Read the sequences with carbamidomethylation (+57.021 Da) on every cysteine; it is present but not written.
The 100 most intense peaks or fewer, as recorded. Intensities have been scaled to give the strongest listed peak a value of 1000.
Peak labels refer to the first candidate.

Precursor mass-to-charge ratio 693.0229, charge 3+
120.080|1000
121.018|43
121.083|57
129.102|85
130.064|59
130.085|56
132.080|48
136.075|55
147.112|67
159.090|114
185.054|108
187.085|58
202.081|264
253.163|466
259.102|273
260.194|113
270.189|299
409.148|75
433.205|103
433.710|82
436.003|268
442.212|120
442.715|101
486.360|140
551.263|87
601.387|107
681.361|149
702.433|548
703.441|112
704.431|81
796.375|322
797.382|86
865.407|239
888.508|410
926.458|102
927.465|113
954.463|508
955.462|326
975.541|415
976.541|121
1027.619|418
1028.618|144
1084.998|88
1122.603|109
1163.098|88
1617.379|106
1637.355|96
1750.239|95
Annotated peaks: 120.080: imm. F, 702.433: y6, 253.163: b2-NH3, 975.541: y8, 888.508: y7, 270.189: b2, 865.407: b8-H2O, 681.361: b6, 486.360: y4, 976.541: y8 iso1, 442.212: b8++, 159.090: imm. W, 260.194: y2, 703.441: y6 iso1, 1122.603: y9, 601.387: y5, 433.205: b8-H2O++, 442.715: b8++ iso1, 551.263: b10++, 129.102: y1-H2O, 433.710: b8-H2O++ iso1, 147.112: y1, 121.083: imm. F iso1, 130.085: y1-NH3
Peptide: IRPEGQDSAFSWTDLLLK via the M+1 peak
Confidence: 90%
Also possible: nothing close
Elemental formula: C94H146N24O29
Calculated monoisotopic mass: 2075.0688 Da
Intensity explained: 57%
Taxon: Homo sapiens
Order not fixed by the main ion series: I1-R2, P3-Q6, D7-S8

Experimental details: The sample comes from Homo sapiens. Fragmented by HCD.